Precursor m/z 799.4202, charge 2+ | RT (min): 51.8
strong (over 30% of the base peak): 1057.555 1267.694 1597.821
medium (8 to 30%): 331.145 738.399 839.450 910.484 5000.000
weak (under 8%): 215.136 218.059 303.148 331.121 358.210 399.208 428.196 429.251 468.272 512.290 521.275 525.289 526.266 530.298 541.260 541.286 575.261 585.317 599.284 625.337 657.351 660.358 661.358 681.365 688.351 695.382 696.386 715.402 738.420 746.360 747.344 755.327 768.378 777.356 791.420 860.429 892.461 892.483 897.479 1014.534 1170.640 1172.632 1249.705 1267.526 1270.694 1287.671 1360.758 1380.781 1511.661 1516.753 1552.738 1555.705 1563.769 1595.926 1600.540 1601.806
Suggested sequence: C[+57.0215]GIPIFATGGVGGVHR
Reliability: 0.99
Chemical formula: C70H112N22O19S | Calculated monoisotopic mass: 1596.8195 Da | Error: +4.0 ppm | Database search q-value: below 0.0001 | Source protein: Carbohydrate kinase PfkB domain-containing protein (XAT740_LOCUS10197, A0A814CNT6) | Measured neutral mass: 1596.826 Da
Peaks accounted for: y4+ (468.272) | y5+ (525.289) | y8+ (738.399) | y9+ (839.450) | y10+ (910.484) | y11+ (1057.555) | y12+ (1170.640) | y13+ (1267.694) | y14+ (1380.781) | b2+ (218.059) | b3+ (331.145) | b4+ (428.196) | b5+ (541.286) | b6+ (688.351) | b8+ (860.429) | y10-H2O+ (892.483) | y13-H2O++ (625.337) | a3+ (303.148) | a6+ (660.358) | precursor+ (1597.821) | int. PIF (358.210) | int. PIFA (429.251) | int. PIFAT (530.298)

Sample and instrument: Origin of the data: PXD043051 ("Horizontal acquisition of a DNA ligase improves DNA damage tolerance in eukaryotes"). The sample material stems from Adineta vaga. Sample details: material: whole animal soluble protein extract. Peptides were generated by digestion with trypsin. Instrument | timsTOF Pro.